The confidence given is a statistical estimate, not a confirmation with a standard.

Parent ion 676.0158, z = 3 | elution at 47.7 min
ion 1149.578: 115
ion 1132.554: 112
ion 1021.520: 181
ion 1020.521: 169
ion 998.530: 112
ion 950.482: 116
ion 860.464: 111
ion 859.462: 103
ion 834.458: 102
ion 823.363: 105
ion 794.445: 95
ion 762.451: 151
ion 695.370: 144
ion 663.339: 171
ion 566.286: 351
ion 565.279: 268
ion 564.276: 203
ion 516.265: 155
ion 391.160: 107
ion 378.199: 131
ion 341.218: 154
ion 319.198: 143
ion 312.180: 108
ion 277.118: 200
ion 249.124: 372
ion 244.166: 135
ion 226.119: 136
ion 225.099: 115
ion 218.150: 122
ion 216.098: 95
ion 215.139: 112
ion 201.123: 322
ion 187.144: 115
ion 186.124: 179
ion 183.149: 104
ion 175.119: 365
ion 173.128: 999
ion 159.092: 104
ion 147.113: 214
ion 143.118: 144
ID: DKVAGHSLGYGFVNYVTAK
How sure: 90%
Modifications: none | Calculated mass: 2025.0320 Da | Bond coverage: 6 of 18 | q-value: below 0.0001 | Organism: Homo sapiens
Annotation: 147.11 (y1) | 201.12 (y2-NH3) | 218.15 (y2) | 226.12 (b2-H2O) | 319.20 (y3) | 695.37 (y6) | 794.45 (y7) | 998.53 (y9)

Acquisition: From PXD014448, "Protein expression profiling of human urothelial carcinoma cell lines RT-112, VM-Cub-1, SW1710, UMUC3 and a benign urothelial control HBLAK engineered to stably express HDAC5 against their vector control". Organism of origin: Homo sapiens. Conditions of this sample: strain: UM-UC-3; material: cultured cells; genotype: HDAC5 overexpression (lentiviral); health: urothelial carcinoma; medium: DMEM GlutaMAX with 10% fetal calf serum. Digest: trypsin. Instrument: Q Exactive, HCD.